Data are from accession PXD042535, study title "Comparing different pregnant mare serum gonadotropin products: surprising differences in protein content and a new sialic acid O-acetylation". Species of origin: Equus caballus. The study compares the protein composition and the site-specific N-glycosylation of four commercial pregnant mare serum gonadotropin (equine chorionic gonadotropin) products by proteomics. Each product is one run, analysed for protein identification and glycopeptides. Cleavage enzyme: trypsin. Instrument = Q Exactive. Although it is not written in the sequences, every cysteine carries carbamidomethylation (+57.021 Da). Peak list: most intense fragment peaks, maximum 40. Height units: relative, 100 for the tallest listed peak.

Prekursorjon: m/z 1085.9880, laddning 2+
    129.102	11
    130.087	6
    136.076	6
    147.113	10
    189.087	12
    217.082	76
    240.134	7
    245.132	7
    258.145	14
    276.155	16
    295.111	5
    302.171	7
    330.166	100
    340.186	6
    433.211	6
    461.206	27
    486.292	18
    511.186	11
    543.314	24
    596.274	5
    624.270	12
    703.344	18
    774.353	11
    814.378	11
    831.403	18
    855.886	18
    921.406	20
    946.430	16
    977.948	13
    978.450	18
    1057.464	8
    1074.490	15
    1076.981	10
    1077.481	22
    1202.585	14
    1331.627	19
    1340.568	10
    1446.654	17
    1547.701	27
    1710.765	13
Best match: SEIMYTDEKQDQCGPLEK
Confidence: firm, 99%
Not ruled out: n/a
Modifications: only the fixed ones
Formula: C90H143N23O35S2
Monoisotopic mass: 2169.9558 Da
Precursor error: +2.6 ppm
Explained intensity: 99%
From protein: Lipocalin/cytosolic fatty-acid binding domain-containing protein (LOC100050100, A0A9L0RPN5)
Location: 171-188
Taxon: Equus caballus
Precursor neutral mass: 2169.961 Da
Ions assigned: 129.102 [y1-H2O], 130.087 [y1-NH3], 136.076 [imm(Y)], 147.113 [y1], 189.087 [a2], 217.082 [b2], 245.132 [internal IM], 258.145 [y2-H2O], 276.155 [y2], 295.111 [internal MY], 302.171 [a3], 330.166 [b3], 340.186 [internal PLE], 433.211 [a4], 461.206 [b4], 486.292 [y4], 511.186 [internal MYTD], 543.314 [y5], 596.274 [a5], 624.270 [b5], 703.344 [y6], 774.353 [y13(2+)], 814.378 [y7-NH3], 831.403 [y7], 855.886 [y14(2+)], 921.406 [y15(2+)], 946.430 [y8], 977.948 [y16(2+)], 978.450 [y16(2+) iso1], 1057.464 [y9-NH3], 1074.490 [y9], 1076.981 [precursor-H2O(2+)], 1077.481 [precursor-NH3(2+)], 1202.585 [y10], 1331.627 [y11], 1340.568 [b11], 1446.654 [y12], 1547.701 [y13], 1710.765 [y14]